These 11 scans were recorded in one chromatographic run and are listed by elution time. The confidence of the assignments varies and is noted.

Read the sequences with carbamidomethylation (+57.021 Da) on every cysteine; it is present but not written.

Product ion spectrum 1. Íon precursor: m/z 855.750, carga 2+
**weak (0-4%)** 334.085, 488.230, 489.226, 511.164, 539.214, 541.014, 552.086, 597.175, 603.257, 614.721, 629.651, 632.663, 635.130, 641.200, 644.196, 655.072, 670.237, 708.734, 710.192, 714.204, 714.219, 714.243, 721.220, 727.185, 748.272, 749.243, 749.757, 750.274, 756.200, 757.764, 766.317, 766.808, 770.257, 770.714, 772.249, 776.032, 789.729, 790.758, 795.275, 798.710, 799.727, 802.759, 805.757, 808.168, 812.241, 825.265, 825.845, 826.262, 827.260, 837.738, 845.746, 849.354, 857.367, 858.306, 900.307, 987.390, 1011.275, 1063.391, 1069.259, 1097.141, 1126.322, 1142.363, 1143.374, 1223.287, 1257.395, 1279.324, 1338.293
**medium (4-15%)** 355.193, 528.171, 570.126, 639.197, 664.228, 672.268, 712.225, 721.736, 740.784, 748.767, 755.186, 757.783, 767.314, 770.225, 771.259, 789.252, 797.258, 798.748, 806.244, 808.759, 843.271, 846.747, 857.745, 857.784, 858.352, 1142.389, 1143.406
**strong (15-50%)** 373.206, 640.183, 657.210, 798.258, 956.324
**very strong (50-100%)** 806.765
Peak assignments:
- y3 +PEK, 373.206
- y4 +D, 488.230
- y5 +D, 603.257
- y6 +S[Phospho], 770.257
- y8 +GE, 956.324
- y10 +GE, 1142.389
- y11 +D, 1257.395
- y13++ +DS[Phospho], 770.225
- y14++ +N, 827.260
- b7, 755.186
- b11, 1223.287
- b12 +D, 1338.293
- y3-H2O, 355.193
- y8-H3PO4, 858.352
- y9-H3PO4, 987.390
- b6-H3PO4, 528.171
- b7-H3PO4, 657.210
- b8-H3PO4, 714.243
- b9-H3PO4, 843.271
- a7, 727.185
- precursor-H3PO4++, 806.765
- precursor-H2O++, 846.747
Proposed sequence: GNDS[Phospho]DGEGES[Phospho]DDPEK
Match probability: 99%
Molecular formula: C58H89N17O39P2
Cleavages seen: 9 of 14
Organism: Homo sapiens

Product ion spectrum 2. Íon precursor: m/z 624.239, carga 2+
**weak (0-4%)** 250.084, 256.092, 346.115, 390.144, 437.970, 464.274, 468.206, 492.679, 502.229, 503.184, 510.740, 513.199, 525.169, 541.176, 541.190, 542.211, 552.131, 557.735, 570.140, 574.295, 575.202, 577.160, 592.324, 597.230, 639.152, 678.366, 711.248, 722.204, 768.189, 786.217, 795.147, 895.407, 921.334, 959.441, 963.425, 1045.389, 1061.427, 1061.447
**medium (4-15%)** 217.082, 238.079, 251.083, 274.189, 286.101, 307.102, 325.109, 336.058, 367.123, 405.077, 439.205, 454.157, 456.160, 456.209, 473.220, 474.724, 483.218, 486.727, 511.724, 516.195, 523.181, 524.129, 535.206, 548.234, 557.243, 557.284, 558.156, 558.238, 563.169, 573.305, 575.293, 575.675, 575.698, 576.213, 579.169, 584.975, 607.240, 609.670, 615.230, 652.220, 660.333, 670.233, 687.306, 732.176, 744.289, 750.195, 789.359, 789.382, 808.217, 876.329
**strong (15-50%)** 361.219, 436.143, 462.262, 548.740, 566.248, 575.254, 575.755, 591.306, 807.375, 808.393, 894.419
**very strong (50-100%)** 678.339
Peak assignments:
- y2 +VR, 274.189
- y3 +S, 361.219
- y4 +T, 462.262
- y5 +E, 591.306
- y6 +S, 678.339
- y7 +E, 807.375
- y8 +S, 894.419
- y9 +S[Phospho], 1061.427
- b5, 570.140
- b7 +SE, 786.217
- y5-H2O, 573.305
- y6-H2O, 660.333
- y7-H2O, 789.382
- y8-NH3++, 439.205
- y9-H3PO4, 963.425
- y10-H3PO4++, 510.740
- b3-H3PO4, 256.092
- b3-H2O, 336.058
- b5-H2O, 552.131
- b9-H3PO4, 876.329
- precursor-H3PO4++, 575.254
- precursor-H2O++, 615.230
- int SE, 217.082
Proposed sequence: EGS[Phospho]SESETSVR
Match probability: 98%
Molecular formula: C44H75N14O26P
Cleavages seen: 8 of 10
Organism: Homo sapiens

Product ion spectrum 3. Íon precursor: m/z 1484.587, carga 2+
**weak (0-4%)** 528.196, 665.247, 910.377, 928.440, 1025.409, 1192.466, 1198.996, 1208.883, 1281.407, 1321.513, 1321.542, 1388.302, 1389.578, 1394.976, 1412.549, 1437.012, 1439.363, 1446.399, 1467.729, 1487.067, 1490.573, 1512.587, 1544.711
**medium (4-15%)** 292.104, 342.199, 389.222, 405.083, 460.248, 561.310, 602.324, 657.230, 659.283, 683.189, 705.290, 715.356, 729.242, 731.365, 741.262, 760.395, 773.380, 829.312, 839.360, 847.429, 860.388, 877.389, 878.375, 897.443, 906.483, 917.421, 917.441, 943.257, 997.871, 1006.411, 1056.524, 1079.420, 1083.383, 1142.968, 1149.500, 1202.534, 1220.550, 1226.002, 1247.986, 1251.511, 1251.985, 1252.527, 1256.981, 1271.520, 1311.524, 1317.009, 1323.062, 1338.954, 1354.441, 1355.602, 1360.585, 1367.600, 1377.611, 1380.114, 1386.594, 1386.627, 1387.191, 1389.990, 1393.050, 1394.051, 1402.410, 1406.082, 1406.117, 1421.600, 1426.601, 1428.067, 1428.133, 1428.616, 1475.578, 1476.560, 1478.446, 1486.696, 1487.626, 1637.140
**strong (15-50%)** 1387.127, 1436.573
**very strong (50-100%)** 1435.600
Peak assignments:
- y6, 460.248
- y8 +AA, 602.324
- y9 +E, 731.365
- y11 +GE, 917.441
- y26++, 1428.067
- b3 +LVE, 342.199
- y14-H3PO4, 1202.534
- y15-NH3, 1412.549
- y16-H3PO4, 1512.587
- y22-H3PO4++, 1142.968
- y23-NH3++, 1247.986
- precursor-H3PO4++, 1435.600
- precursor-H2O++, 1475.578
Proposed sequence: LVEDERSDREET[Phospho]ESS[Phospho]EGEEAAAGGGAK
Match probability: 20%
Close rivals: LVEDERS[Phospho]DREETESS[Phospho]EGEEAAAGGGAK (20%); LVEDERS[Phospho]DREETES[Phospho]SEGEEAAAGGGAK (15%); LVEDERSDREET[Phospho]ES[Phospho]SEGEEAAAGGGAK (15%)

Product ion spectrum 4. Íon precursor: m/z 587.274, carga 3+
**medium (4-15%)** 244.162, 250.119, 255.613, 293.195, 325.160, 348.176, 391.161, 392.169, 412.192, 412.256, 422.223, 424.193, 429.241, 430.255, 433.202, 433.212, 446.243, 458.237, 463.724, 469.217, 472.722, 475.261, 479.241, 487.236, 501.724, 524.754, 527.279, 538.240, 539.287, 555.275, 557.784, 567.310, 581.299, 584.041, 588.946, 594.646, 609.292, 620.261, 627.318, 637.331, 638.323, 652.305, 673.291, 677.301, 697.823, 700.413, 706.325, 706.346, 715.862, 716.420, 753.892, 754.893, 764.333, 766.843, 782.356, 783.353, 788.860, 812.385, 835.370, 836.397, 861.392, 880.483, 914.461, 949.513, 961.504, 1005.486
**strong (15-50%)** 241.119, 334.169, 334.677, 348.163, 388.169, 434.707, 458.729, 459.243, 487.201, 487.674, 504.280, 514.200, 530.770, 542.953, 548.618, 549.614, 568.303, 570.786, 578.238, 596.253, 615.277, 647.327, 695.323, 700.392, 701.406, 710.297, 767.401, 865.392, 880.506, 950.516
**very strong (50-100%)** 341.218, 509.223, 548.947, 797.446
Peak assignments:
- y2 +PK, 244.162
- y3 +P, 341.218
- y4 +Y, 504.280
- y6 +PV, 700.413
- y7 +P, 797.446
- b4, 509.223
- b5 +S, 596.253
- b6 +V, 695.323
- b6++, 348.163
- b7 +S, 782.356
- b12++, 710.297
- y8-H3PO4, 880.483
- b5-H2O, 578.238
- b7-H2O, 764.333
- b8-H3PO4, 865.392
- b8-H3PO4++, 433.202
Proposed sequence: HAYHSVST[Phospho]PPVYPPK
Match probability: 95%
Close rivals: HAYHSVS[Phospho]TPPVYPPK (5%)
Molecular formula: C79H115N20O24P
Cleavages seen: 9 of 14
Organism: Homo sapiens

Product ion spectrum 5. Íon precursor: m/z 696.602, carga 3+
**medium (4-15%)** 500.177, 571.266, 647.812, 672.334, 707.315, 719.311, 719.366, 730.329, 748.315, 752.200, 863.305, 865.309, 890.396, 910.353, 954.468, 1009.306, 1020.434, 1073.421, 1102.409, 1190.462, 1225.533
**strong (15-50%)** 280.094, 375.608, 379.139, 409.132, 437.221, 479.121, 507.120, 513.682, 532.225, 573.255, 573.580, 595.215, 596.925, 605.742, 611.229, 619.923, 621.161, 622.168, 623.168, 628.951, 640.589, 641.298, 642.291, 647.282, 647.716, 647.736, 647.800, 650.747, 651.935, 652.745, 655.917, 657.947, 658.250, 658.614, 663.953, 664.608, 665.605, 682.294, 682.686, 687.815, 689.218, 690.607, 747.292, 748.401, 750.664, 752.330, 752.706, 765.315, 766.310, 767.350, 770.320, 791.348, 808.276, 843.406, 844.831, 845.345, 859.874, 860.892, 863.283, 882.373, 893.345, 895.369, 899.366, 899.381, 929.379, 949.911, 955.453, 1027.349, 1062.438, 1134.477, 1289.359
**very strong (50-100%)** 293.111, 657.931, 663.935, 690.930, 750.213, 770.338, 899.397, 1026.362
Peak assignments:
- y5, 641.298
- y6 +E, 770.338
- y7 +E, 899.381
- y8 +Y, 1062.438
- y9 +Y, 1225.533
- y12++ +NEL, 791.348
- y13++ +H, 859.874
- b4, 507.120
- b5 +N, 621.161
- b6 +E, 750.213
- b6++, 375.608
- b7 +L, 863.283
- b8 +Y, 1026.362
- b8++, 513.682
- b9++ +Y, 595.215
- y6-H2O, 752.330
- y7-NH3, 882.373
- b7-H3PO4, 765.315
- precursor-H3PO4+++, 663.953
- precursor-H2O+++, 690.607
- precursor-NH3+++, 690.930
Proposed sequence: DS[Phospho]SHNELYYEEAEHER
Match probability: 55%
Close rivals: DSS[Phospho]HNELYYEEAEHER (45%)
Organism: Homo sapiens

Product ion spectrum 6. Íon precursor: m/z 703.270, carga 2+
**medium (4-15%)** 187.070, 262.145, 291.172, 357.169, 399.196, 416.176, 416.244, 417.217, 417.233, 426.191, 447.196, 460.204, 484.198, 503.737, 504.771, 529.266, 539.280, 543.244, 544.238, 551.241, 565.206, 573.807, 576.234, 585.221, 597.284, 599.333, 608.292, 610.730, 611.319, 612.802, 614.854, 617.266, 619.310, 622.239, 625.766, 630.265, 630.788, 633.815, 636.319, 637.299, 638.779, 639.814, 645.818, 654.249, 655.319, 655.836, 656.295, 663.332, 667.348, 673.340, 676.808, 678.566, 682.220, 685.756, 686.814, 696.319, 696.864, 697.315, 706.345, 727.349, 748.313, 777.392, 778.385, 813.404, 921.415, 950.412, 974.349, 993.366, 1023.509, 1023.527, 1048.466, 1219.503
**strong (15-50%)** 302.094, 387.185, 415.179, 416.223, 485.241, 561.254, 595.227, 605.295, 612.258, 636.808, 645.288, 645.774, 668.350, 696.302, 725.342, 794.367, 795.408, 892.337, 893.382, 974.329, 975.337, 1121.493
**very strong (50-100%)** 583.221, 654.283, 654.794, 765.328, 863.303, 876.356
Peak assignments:
- y4, 416.223
- y5 +S[Phospho], 583.221
- y6 +I, 696.302
- y7 +S[Phospho], 863.303
- b2 +GE, 187.070
- b3 +D, 302.094
- b4 +L, 415.179
- b5 +Q, 543.244
- y4-NH3, 399.196
- y5-H3PO4, 485.241
- y5-H2O, 565.206
- y7-H3PO4, 765.328
- y8-H3PO4, 893.382
- y8-NH3, 974.329
- y8-H3PO4++, 447.196
- y9-H3PO4++, 503.737
- y10-H3PO4, 1121.493
- y10-H3PO4++, 561.254
- y11-H3PO4++, 625.766
- b6-H3PO4, 612.258
- b7-H3PO4, 725.342
- b8-H3PO4, 892.337
- a4, 387.185
- precursor-H3PO4++, 654.283
- y8-NH3 13C, 975.337
Proposed sequence: GEDLQS[Phospho]IS[Phospho]PGSR
Match probability: 99%
Molecular formula: C50H86N16O27P2
Cleavages seen: 7 of 11
Organism: Homo sapiens

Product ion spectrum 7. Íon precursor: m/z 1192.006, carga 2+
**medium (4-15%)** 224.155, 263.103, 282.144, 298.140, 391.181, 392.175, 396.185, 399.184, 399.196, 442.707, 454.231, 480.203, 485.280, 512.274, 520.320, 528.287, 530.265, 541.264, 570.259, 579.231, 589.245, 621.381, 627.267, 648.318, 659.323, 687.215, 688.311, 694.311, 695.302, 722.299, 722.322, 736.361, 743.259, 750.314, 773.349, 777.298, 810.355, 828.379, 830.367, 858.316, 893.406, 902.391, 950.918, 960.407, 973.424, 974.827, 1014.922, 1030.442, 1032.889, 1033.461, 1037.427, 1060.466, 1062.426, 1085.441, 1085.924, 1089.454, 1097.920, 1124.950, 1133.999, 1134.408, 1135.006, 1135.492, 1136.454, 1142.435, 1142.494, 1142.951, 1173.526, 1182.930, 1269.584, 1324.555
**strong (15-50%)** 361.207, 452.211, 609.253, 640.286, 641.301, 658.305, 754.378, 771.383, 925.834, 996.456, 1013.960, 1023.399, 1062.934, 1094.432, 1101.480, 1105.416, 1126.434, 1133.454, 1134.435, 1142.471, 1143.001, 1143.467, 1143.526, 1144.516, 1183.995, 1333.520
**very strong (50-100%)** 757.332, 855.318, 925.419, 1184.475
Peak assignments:
- y3 +DEK, 391.181
- y5 +S[Phospho]E, 687.215
- y7 +PA, 855.318
- y9 +PA, 1023.399
- y10 +A, 1094.432
- y19++, 1062.426
- b7, 658.305
- b8 +I, 771.383
- b10 +EC, 1060.466
- y5-H3PO4, 589.245
- y7-H3PO4, 757.332
- y8-H3PO4, 828.379
- y9-H3PO4, 925.419
- y10-H3PO4, 996.456
- y20-NH3++, 1089.454
- b7-H2O, 640.286
- precursor-H3PO4++, 1143.001
- int APE, 298.140
- int TAPE, 399.184
- y19++ 13C, 1062.934
Proposed sequence: STAPETAIECTQAPAPAS[Phospho]EDEK
Match probability: 90%
Molecular formula: C94H152N25O43PS
Cleavages seen: 9 of 21
Organism: Homo sapiens

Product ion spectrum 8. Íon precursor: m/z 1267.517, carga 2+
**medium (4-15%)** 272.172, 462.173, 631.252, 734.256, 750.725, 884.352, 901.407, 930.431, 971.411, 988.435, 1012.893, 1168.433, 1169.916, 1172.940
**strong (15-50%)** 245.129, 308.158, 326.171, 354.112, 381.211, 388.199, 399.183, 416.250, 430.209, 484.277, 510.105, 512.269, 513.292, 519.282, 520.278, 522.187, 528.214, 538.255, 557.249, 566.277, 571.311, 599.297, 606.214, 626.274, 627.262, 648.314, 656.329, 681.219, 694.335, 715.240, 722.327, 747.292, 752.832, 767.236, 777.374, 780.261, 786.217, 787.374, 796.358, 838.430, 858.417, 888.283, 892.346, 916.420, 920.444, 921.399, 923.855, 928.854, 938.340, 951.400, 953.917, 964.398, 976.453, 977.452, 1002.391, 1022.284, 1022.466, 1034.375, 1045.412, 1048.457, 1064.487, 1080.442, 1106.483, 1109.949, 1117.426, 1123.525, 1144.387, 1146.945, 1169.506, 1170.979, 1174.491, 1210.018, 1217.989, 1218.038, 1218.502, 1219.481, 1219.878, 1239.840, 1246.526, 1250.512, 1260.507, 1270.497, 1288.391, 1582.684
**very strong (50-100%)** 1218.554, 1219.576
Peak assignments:
- y5, 519.282
- y6 +E, 648.314
- y9 +EEA, 977.452
- y10 +E, 1106.483
- y22++, 1217.989
- b4, 399.183
- b5 +I, 512.269
- b6 +S, 599.297
- b8 +TS, 787.374
- b9 +E, 916.420
- a5, 484.277
- precursor-H3PO4++, 1218.502
Proposed sequence: VSDPISTSESS[Phospho]EEEEEAEAETAK
Match probability: 45%
Close rivals: VSDPISTSES[Phospho]SEEEEEAEAETAK (35%); VSDPISTS[Phospho]ESSEEEEEAEAETAK (5%)
Organism: Homo sapiens

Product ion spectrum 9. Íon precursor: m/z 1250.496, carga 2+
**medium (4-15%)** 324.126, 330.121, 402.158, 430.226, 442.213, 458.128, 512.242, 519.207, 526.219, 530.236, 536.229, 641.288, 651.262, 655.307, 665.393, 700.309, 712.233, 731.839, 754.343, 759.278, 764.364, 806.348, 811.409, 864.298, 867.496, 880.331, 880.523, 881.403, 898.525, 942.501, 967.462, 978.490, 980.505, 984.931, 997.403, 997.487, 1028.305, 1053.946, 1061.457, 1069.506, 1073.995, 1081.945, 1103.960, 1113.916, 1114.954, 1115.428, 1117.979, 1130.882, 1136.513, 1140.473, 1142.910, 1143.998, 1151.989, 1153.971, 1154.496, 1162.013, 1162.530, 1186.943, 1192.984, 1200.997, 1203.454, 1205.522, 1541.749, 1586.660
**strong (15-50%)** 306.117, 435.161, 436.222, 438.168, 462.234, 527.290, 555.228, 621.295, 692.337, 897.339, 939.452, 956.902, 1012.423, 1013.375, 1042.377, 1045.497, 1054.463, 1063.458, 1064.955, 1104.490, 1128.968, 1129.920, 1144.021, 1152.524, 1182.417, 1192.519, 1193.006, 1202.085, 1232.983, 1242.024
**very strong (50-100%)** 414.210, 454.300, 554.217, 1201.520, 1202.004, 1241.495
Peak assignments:
- y4, 454.300
- y5 +S[Phospho], 621.295
- y6 +A, 692.337
- y9 +SKA, 978.490
- b3 +EGH, 324.126
- b5 +ET, 554.217
- b6 +P, 651.262
- b8 +MD, 897.339
- y7-H3PO4, 665.393
- y9-H3PO4, 880.523
- y14-NH3, 1586.660
- b3-H2O, 306.117
- b4-H2O, 435.161
- a5, 526.219
- precursor-H3PO4++, 1201.520
- precursor-H2O++, 1241.495
- int KAAS[Phospho], 438.168
Proposed sequence: EGHETPMDIDS[Phospho]DDSKAAS[Phospho]PPLK
Match probability: 90%
Molecular formula: C97H156N26O45P2S
Cleavages seen: 8 of 21
Organism: Homo sapiens

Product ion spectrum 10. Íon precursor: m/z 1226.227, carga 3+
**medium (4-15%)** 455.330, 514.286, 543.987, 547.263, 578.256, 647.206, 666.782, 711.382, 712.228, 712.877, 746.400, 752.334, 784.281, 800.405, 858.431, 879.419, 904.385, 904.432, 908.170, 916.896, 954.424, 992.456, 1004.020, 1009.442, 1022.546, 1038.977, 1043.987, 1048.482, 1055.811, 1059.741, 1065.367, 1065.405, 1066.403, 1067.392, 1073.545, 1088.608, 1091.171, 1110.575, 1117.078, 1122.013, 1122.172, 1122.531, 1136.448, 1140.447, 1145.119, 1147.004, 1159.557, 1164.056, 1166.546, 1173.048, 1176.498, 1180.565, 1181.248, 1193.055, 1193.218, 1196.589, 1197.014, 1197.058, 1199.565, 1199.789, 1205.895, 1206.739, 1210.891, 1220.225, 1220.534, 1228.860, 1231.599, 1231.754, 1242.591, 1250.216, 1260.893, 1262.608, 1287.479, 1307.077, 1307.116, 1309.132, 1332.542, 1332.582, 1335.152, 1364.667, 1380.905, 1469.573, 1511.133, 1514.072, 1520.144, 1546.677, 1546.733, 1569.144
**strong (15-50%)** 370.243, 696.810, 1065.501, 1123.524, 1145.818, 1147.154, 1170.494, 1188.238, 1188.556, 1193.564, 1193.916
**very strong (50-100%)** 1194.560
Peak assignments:
- y5, 712.228
- y10, 1065.405
- y11 +A, 1136.448
- y13 +PV, 1332.542
- y13++, 666.782
- y15 +LT, 1546.677
- y30++, 1569.144
- b3 +KLQ, 370.243
- b9, 1065.501
- b10 +G, 1122.531
- b19++, 1009.442
- b22++ +LLT, 1173.048
- b26++, 1335.152
- b9-NH3, 1048.482
- b21-H3PO4++, 1073.545
- b22-H2O++, 1164.056
- b24-NH3++, 1262.608
- precursor-H3PO4+++, 1193.564
- precursor-H2O+++, 1220.225
- precursor-NH3+++, 1220.534
- y10 13C, 1066.403
Proposed sequence: KLQLGTS[Phospho]QEGQGQTASHGELLTPVAGGPAAGCCCR
Match probability: 35%
Close rivals: KLQLGTSQEGQGQTAS[Phospho]HGELLTPVAGGPAAGCCCR (25%); KLQLGT[Phospho]SQEGQGQTASHGELLTPVAGGPAAGCCCR (20%); KLQLGTSQEGQGQT[Phospho]ASHGELLTPVAGGPAAGCCCR (10%)
Organism: Homo sapiens

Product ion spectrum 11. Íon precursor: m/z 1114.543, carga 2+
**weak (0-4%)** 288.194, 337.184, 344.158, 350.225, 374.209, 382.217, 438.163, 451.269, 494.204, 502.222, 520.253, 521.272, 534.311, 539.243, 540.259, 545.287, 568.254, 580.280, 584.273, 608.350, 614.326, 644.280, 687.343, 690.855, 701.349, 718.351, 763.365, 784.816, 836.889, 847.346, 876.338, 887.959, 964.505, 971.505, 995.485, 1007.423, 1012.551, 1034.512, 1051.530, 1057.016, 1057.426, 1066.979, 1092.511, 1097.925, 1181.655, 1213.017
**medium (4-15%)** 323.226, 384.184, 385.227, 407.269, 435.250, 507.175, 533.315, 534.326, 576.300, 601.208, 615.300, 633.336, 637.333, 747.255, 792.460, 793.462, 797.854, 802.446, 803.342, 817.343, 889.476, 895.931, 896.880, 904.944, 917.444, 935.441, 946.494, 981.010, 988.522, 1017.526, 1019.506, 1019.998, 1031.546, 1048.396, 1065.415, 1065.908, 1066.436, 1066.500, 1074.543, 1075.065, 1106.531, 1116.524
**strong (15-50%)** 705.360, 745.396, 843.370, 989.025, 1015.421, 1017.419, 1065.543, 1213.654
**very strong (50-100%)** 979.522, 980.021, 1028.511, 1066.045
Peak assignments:
- y7, 802.446
- y8 +S, 889.476
- y9 +G, 946.494
- y10 +A, 1017.526
- y12 +PV, 1213.654
- y19++, 1028.511
- b7, 803.342
- b9 +PD, 1015.421
- y5-H2O, 614.326
- y5-NH3, 615.300
- y19-H3PO4++, 979.522
- y19-H2O++, 1019.506
- y19-NH3++, 1019.998
- b7-H3PO4, 705.360
- b9-H3PO4, 917.444
- precursor-H3PO4++, 1065.543
- y19-H3PO4++ 13C, 980.021
- precursor-H3PO4++ 13C, 1066.045
Proposed sequence: GDPPRLS[Phospho]PDPVAGSAVSQELR
Match probability: 90%
Molecular formula: C91H151N28O35P
Cleavages seen: 7 of 20
Organism: Homo sapiens

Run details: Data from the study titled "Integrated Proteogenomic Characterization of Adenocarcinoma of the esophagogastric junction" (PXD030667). Sample origin: Homo sapiens. The proteins had been digested by trypsin. Spectra were acquired on autoflex.